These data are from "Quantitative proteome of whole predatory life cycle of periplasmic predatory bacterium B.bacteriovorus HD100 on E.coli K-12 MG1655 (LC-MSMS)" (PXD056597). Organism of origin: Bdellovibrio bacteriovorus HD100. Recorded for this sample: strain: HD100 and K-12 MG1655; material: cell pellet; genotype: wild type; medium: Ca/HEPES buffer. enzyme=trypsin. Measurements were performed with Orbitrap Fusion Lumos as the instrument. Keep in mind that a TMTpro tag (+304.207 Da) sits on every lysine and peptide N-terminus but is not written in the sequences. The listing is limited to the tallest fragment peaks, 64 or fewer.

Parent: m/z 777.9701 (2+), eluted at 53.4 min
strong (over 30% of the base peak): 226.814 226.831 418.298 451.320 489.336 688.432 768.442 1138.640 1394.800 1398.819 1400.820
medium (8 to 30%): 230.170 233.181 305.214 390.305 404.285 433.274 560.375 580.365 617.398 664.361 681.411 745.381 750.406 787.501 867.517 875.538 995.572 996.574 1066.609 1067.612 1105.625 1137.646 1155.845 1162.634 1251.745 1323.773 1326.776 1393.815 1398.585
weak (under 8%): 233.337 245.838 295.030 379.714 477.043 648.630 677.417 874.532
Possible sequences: {"LAAGAVSTEK": "80%", "IAAGAVSTEK": "20%"}
Peak identities for the leading candidate: [(305.214, "cleaved tag"), (390.305, "a1"), (418.298, "b1"), (451.320, "y1"), (489.336, "b2"), (560.375, "b3"), (580.365, "y2"), (617.398, "b4"), (681.411, "y3"), (688.432, "b5"), (768.442, "y4"), (787.501, "b6"), (867.517, "y5"), (874.532, "b7"), (995.572, "y7"), (1066.609, "y8"), (1137.646, "y9")]